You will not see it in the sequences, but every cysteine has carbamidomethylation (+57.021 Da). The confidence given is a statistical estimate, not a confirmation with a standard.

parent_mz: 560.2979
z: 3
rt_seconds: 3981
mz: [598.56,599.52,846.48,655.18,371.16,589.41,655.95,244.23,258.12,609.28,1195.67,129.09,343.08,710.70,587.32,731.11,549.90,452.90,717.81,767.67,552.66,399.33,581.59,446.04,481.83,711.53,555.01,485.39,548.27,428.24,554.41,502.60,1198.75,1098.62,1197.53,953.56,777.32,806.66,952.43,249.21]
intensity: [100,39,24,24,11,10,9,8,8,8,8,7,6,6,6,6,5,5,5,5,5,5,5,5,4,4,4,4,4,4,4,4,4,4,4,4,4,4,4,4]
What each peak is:
y2 244.23
b3 258.12
b4 371.16
y10++ 549.90
precursor-H2O+++ 554.41
y5 587.32
y11-H2O++ 589.41
y11++ 598.56
y12++ 655.18
y10 1098.62
y11 1195.67
Putative IDs:
1. GAEIIPSGTEHPVFPK 90%
Modifications: none | Formula: C77H119N19O23 | Matched intensity: 49% | Bond coverage: 6 of 15 | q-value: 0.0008 | Protein match: FMR1-interacting protein NUFIP2 (NUFIP2, Q7Z417) | Protein's organism: Homo sapiens | Measured neutral mass: 1677.872 Da | Specificity: one end was not made by the enzyme | Order taken from the database: G1-E3, S7-H11, P12-F14, P15-K16

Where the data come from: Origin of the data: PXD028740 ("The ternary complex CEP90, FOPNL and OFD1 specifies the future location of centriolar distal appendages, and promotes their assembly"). The sample is from Homo sapiens. Experimental condition: strain: HEK293 Flp-In T-REx; material: centrosome-nucleus complexes; extract: streptavidin pull-down (BioID). Proteins were digested with trypsin. Run on Orbitrap Fusion, fragmented with CID. Low-resolution MS/MS; allow 0.5 m/z on fragment masses.